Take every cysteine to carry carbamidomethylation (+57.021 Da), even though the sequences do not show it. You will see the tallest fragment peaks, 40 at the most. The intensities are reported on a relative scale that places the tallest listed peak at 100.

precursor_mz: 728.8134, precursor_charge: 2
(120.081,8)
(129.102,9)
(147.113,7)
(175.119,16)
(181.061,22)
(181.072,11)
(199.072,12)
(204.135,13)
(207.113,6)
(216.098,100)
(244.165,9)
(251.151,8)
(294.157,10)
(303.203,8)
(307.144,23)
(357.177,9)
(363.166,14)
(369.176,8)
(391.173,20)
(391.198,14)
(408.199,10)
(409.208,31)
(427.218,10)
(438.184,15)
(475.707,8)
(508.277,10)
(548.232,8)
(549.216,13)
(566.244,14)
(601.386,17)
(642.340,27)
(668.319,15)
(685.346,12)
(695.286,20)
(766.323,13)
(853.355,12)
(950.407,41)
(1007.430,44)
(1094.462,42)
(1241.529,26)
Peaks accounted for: {"147.113": "y1", "307.144": "y2", "438.184": "y3", "566.244": "y4", "695.286": "y5", "766.323": "y6", "853.355": "y7", "950.407": "y8", "475.707": "y8^2", "1007.430": "y9", "1094.462": "y10", "1241.529": "y11", "216.098": "b2", "363.166": "b3", "129.102": "y1-H2O", "548.232": "y4-H2O", "549.216": "y4-NH3", "199.072": "b2-NH3", "120.081": "imm. F"}
Best candidate: SQFSGPSAEQMCK
P(correct): 99%
Next best: nothing close
Modifications: only the fixed ones; Molecular formula: C59H93N17O22S2; Calculated monoisotopic mass: 1455.6122 Da; Cleavages seen: 11 of 12; Source protein: Rho guanine nucleotide exchange factor 2 (ARHGEF2, Q92974); Residues: 324-336; Order not fixed by the main ion series: S1-Q2

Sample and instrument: The material is from Homo sapiens. Conditions of this sample: clinical group: histologically normal; time: adult; material: CD4+ T cells; extract: basic reversed-phase peptide fractionation; method: basic reversed-phase fractionation, LTQ Orbitrap Elite; fraction: 22. Note that fragmentation was by HCD.